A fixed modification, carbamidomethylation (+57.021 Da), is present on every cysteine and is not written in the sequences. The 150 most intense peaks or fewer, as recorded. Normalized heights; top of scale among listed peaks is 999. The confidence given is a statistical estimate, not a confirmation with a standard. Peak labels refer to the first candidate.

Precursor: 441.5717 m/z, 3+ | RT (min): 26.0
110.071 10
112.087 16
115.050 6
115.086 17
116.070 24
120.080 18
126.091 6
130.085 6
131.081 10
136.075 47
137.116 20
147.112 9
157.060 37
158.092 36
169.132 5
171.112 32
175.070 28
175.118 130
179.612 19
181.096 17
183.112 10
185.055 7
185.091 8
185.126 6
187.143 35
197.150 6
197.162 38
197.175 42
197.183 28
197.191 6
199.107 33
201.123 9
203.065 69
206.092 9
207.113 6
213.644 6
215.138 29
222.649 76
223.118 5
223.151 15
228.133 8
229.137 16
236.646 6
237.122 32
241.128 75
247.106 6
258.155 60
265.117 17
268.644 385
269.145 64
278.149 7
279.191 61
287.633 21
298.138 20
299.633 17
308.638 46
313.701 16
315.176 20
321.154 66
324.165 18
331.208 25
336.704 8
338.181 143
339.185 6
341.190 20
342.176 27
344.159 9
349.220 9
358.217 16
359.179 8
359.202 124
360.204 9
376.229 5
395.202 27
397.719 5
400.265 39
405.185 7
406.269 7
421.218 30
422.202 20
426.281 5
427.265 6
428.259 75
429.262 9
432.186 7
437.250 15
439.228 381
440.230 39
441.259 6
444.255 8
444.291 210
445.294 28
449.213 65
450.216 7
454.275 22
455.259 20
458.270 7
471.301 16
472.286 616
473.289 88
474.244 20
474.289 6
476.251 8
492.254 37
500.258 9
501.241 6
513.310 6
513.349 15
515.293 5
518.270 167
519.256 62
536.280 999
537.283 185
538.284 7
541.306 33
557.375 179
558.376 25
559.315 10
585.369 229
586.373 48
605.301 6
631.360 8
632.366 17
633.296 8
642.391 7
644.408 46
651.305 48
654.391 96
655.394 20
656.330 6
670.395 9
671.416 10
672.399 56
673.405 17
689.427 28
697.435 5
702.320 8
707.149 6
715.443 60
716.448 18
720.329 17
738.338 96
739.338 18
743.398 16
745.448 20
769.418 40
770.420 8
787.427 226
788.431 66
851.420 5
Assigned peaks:
175.118,y1
338.181,y2
439.228,y3
536.280,y4
268.644,y4^2
651.305,y5
738.338,y6
851.420,y7
258.155,b2
359.202,b3
472.286,b4
236.646,b4^2
585.369,b5
672.399,b6
336.704,b6^2
787.427,b7
158.092,y1-17
321.154,y2-17
421.218,y3-18
422.202,y3-17
518.270,y4-18
519.256,y4-17
633.296,y5-18
720.329,y6-18
474.244,y8-17^2
241.128,b2-17
341.190,b3-18
342.176,b3-17
454.275,b4-18
455.259,b4-17
228.133,b4-17^2
654.391,b6-18
769.418,b7-18
331.208,a3
444.291,a4
557.375,a5
644.408,a6
171.112,internal PT-28
175.070,internal SD-28
181.096,internal PT-18
183.112,internal LS-18
185.055,internal SD-18
187.143,internal TL-28
199.107,internal PT
201.123,internal LS
203.065,internal SD
215.138,internal TL
237.122,internal TY-28
247.106,internal TY-18
265.117,internal TY
112.087,immonium R-17
136.075,immonium Y
269.145,y4^2 iso1
339.185,y2 iso1
360.204,b3 iso1
440.230,y3 iso1
445.294,a4 iso1
473.289,b4 iso1
474.289,b4 iso2
537.283,y4 iso1
538.284,y4 iso2
558.376,a5 iso1
586.373,b5 iso1
655.394,b6-18 iso1
673.405,b6 iso1
739.338,y6 iso1
770.420,b7-18 iso1
788.431,b7 iso1
Putative IDs:
  TRTLLSDPTYR 0.99
Modified residues: none; Elemental formula: C57H95N17O19; Explained intensity: 80%; Bond coverage: 9 of 10; Protein: Stress-induced-phosphoprotein 1 (STIP1, P31948); Species: Homo sapiens; Measured neutral mass: 1321.693 Da; Order not shown by the fragments: T1-R2

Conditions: The sample was obtained from Homo sapiens. Recorded for this sample: strain: HEK293; material: cells; extract: total proteome; method: SILAC labelling; fraction: 10. The peptides come from proteins digested with trypsin. Dissociation method: HCD.